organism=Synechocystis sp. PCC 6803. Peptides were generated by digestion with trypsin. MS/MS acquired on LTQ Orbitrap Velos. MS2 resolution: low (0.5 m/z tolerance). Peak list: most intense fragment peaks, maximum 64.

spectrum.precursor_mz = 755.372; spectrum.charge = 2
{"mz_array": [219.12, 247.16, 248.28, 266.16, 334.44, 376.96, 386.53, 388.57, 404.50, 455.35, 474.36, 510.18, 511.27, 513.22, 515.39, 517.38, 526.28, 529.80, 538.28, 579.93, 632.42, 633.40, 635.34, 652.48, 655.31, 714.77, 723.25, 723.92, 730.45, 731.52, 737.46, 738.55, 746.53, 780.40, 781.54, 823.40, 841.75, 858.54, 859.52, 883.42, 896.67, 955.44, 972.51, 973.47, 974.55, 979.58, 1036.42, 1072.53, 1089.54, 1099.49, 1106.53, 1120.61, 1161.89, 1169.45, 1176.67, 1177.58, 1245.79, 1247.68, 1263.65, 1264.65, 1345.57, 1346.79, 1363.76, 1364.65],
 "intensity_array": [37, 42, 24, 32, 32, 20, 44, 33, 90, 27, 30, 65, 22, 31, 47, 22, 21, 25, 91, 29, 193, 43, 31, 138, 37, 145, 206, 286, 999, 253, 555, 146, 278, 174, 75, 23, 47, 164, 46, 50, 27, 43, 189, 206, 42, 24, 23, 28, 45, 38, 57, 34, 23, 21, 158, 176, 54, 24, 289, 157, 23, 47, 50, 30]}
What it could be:
1. M(+15.99)VSGFNQPTQGTVK 0.99
Calculated mass: 1508.7293 Da
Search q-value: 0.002
Source protein: Nitrate transport protein NrtD (nrtD, P73449)
Organism: Synechocystis sp.
Precursor neutral mass: 1508.729 Da
Specificity: one end was not made by the enzyme
Peaks accounted for: a2 at 219.12 | b2 at 247.16 | y4 at 404.50 | y5-NH3 at 515.39 | b5 at 538.28 | y12(2+) at 632.42 | y6 at 633.40 | b6-NH3 at 635.34 | b6 at 652.48 | y7 at 730.45 | y7 13C at 731.52 | precursor-H2O(2+) at 746.53 | b7 at 780.40 | b7 13C at 781.54 | y8 at 858.54 | y9 at 972.51 | b10-NH3 at 1089.54 | b10 at 1106.53 | y11 at 1176.67 | b12-NH3 at 1247.68 | y12 at 1263.65 | b12 at 1264.65 | b13-NH3 at 1346.79 | b13 at 1363.76 | b13 13C at 1364.65